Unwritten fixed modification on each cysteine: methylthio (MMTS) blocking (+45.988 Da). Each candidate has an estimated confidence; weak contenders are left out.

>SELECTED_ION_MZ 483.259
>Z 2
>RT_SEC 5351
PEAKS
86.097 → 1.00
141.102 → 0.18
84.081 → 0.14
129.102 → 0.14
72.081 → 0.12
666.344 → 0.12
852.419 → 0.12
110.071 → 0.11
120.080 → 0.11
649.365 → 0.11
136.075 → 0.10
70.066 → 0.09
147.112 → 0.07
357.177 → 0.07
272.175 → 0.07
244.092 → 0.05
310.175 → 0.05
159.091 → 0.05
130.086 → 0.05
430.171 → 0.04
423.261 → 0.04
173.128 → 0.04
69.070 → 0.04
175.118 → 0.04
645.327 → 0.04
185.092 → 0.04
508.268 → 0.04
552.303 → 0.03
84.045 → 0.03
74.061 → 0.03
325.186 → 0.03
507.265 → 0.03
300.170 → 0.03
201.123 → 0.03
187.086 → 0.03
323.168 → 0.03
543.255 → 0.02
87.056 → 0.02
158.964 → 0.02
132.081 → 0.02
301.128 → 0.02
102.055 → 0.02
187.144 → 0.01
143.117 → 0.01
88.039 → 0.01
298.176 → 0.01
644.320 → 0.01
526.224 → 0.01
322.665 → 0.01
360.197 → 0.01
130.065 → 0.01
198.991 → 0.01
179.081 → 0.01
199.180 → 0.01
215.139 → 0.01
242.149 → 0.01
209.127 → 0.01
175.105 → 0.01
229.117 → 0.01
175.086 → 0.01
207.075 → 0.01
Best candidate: IWNELYK
Reliability: 99%
Modifications: none | Molecular formula: C47H68N10O12 | Intensity explained: 63% | Backbone bonds with an ion: 6 of 6 | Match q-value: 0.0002 | Source protein: Nucleolar GTP-binding protein 2 (NOG2, P53742) | Protein positions: 211-217 | Order not shown by the fragments: none
Ions assigned:
Imm-L/I	86.097
Imm-K-NH3	84.081
y(1)-H2O	129.102
y(5)	666.344
y(6)	852.419
Imm-Y	136.075
y(1)	147.112
int. NEL	357.177
a(2)	272.175
int. NE	244.092
y(2)	310.175
Imm-W	159.091
y(1)-NH3	130.086
int. WNE	430.171
y(3)	423.261
y(4)	552.303
Imm-E-H2O	84.045
b(2)	300.170
b(4)	543.255
Imm-N	87.056
int. WN	301.128
Imm-E	102.055
b(4)-NH3	526.224

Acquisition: Biological source: Saccharomyces cerevisiae. Sample conditions: material: whole cell lysate, affinity pulldown eluate; medium: YPD; time: mid-exponential phase. The protease here was trypsin. MS/MS acquired on Q Exactive.